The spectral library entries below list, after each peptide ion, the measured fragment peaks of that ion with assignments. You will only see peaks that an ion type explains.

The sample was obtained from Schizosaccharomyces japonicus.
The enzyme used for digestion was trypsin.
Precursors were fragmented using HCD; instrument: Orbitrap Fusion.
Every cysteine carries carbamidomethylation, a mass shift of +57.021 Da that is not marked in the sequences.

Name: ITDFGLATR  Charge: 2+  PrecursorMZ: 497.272
120.080	19	immonium F
187.144	19	a2
215.138	16	b2
460.287	11	y4
517.311	43	y5
664.376	70	y6
779.405	100	y7
880.454	63	y8
ID confidence: very high

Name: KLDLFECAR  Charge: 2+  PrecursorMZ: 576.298
175.118	3	y1
242.184	5	b2
340.187	4	b3-NH3
357.211	10	b3
389.157	3	y3-NH3
406.185	6	y3
470.298	5	b4
535.230	13	y4
567.786	13	prec-NH3++
682.298	40	y5
795.382	41	y6
910.409	100	y7
1023.493	55	y8
ID confidence: very high

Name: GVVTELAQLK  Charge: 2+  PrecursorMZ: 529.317
129.103	19	a2
157.098	12	b2
173.129	10	internal VT-CO
201.124	6	internal VT
256.165	7	b3
313.187	5	internal LAQ
371.233	7	y3-NH3
442.269	7	y4-NH3
459.296	19	y4
520.812	5	prec-NH3++
572.380	34	y5
701.425	41	y6
802.472	100	y7
901.542	37	y8
ID confidence: very high